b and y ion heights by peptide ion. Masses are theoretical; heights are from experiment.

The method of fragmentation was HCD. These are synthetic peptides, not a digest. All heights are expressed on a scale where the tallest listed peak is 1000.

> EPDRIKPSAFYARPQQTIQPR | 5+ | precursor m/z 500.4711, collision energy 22
  136.589 / 15 "y2++"
  175.119 / 59 "y1"
  200.619 / 15 "y3++"
  257.161 / 26 "y4++"
  272.172 / 395 "y2"
  307.685 / 17 "y5++"
  381.205 / 8 "b10+++"
  400.230 / 1000 "y3"
  435.559 / 4 "b11+++"
  435.743 / 11 "y7++"
  453.249 / 44 "y11+++"
  459.238 / 5 "b12+++"
  497.769 / 64 "b9++"
  502.272 / 10 "y12+++"
  511.272 / 32 "b13+++"
  513.314 / 281 "y4"
  543.623 / 9 "b14+++"
  571.304 / 50 "b10++"
  586.309 / 278 "b15+++"
  587.313 / 45 "y15+++"
  597.839 / 199 "y10++"
  611.315 / 10 "b5"
  614.362 / 143 "y5"
  628.995 / 268 "b16+++"
  630.011 / 73 "y16+++"
  652.835 / 15 "b11++"
  662.678 / 506 "b17+++"
  679.370 / 141 "y11++"
  688.354 / 25 "b12++"
  700.373 / 48 "b18+++"
  739.410 / 5 "b6"
  742.421 / 7 "y6"
  752.905 / 5 "y12++"
  993.513 / 10 "b17++"
  994.532 / 7 "b9"

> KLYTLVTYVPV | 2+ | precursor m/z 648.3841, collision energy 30
  118.086 / 7 "y1"
  215.139 / 1000 "y2"
  314.207 / 22 "y3"
  405.250 / 10 "b3"
  410.252 / 5 "b7++"
  477.271 / 12 "y4"
  491.784 / 4 "b8++"
  506.297 / 11 "b4"
  578.318 / 7 "y5"
  619.381 / 22 "b5"
  677.387 / 6 "y6"
  718.450 / 54 "b6"
  819.497 / 46 "b7"
  982.561 / 104 "b8"
  1081.629 / 171 "b9"

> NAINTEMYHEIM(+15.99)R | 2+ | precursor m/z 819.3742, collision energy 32
  175.119 / 124 "y1"
  186.087 / 1000 "b2"
  299.171 / 738 "b3"
  322.154 / 79 "y2"
  413.214 / 78 "b4"
  432.705 / 14 "y6++"
  435.238 / 114 "y3"
  498.225 / 34 "y7++"
  514.262 / 52 "b5"
  562.747 / 18 "y8++"
  564.281 / 198 "y4"
  613.271 / 94 "y9++"
  643.305 / 49 "b6"
  670.292 / 180 "y10++"
  701.340 / 295 "y5"
  726.834 / 218 "y11++"
  732.318 / 25 "b12++"
  762.353 / 62 "y12++"
  774.345 / 22 "b7"
  864.403 / 236 "y6"
  937.408 / 11 "b8"
  995.444 / 196 "y7"
  1074.467 / 29 "b9"
  1124.486 / 173 "y8"
  1203.510 / 51 "b10"
  1225.534 / 159 "y9"
  1339.577 / 338 "y10"
  1463.629 / 18 "b12"

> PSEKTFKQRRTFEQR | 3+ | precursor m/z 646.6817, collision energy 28
  175.119 / 109 "y1"
  185.092 / 32 "b2"
  303.178 / 635 "y2"
  442.230 / 30 "b4"
  629.854 / 53 "b10++"
  680.336 / 32 "y5"
  748.908 / 70 "y11++"
  812.955 / 66 "y12++"
  818.434 / 1000 "b13++"
  818.441 / 1000 "b7"
  877.476 / 61 "y13++"
  882.463 / 150 "b14++"
  920.992 / 62 "y14++"

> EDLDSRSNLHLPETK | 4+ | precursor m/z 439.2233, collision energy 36
  147.113 / 430 "y1"
  237.632 / 98 "y4++"
  245.077 / 33 "b2"
  248.160 / 898 "y2"
  362.703 / 34 "y6++"
  377.203 / 76 "y3"
  427.902 / 77 "y11+++"
  466.244 / 85 "y12+++"
  474.256 / 1000 "y4"
  587.340 / 244 "y5"
  724.399 / 29 "y6"

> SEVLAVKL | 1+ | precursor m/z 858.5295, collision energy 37
  217.082 / 820 "b2"
  260.197 / 354 "y2"
  316.150 / 1000 "b3"
  429.234 / 241 "b4"
  500.271 / 193 "b5"

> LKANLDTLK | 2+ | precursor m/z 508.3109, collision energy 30
  147.113 / 152 "y1"
  242.186 / 155 "b2"
  260.197 / 40 "y2"
  313.223 / 40 "b3"
  361.245 / 114 "y3"
  427.266 / 10 "b4"
  451.769 / 450 "y8++"
  476.271 / 58 "y4"
  540.350 / 5 "b5"
  589.356 / 50 "y5"
  655.377 / 40 "b6"
  703.398 / 158 "y6"
  756.425 / 74 "b7"
  774.436 / 1000 "y7"
  869.509 / 25 "b8"
  902.531 / 72 "y8"

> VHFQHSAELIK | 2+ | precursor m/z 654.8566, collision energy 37
  147.113 / 1000 "y1"
  237.135 / 949 "b2"
  260.197 / 300 "y2"
  373.281 / 111 "y3"
  384.203 / 373 "b3"
  468.720 / 298 "b8++"
  605.322 / 130 "y10++"
  797.452 / 182 "y7"
  936.432 / 363 "b8"
  1072.579 / 238 "y9"

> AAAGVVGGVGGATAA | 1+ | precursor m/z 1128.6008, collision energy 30
  143.081 / 15 "b2"
  161.092 / 14 "y2"
  214.119 / 75 "b3"
  262.140 / 72 "y3"
  271.140 / 362 "b4"
  333.177 / 24 "y4"
  370.208 / 1000 "b5"
  390.198 / 25 "y5"
  447.220 / 127 "y6"
  469.277 / 468 "b6"
  526.298 / 188 "b7"
  546.288 / 78 "y7"
  583.320 / 781 "b8"
  603.310 / 106 "y8"
  660.331 / 291 "y9"
  682.388 / 379 "b9"
  739.410 / 107 "b10"
  759.400 / 172 "y10"
  796.431 / 184 "b11"
  867.468 / 128 "b12"
  915.489 / 24 "y12"
  968.516 / 105 "b13"
  986.527 / 23 "y13"
  1039.553 / 32 "b14"

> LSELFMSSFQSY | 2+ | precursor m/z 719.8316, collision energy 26
  182.081 / 806 "y1"
  201.123 / 114 "b2"
  269.113 / 1000 "y2"
  330.166 / 409 "b3"
  397.172 / 274 "y3"
  443.250 / 224 "b4"
  544.240 / 141 "y4"
  631.272 / 80 "y5"
  718.304 / 333 "y6"
  721.359 / 384 "b6"
  849.345 / 357 "y7"
  996.413 / 171 "y8"
  1170.550 / 173 "b10"
  1257.582 / 104 "b11"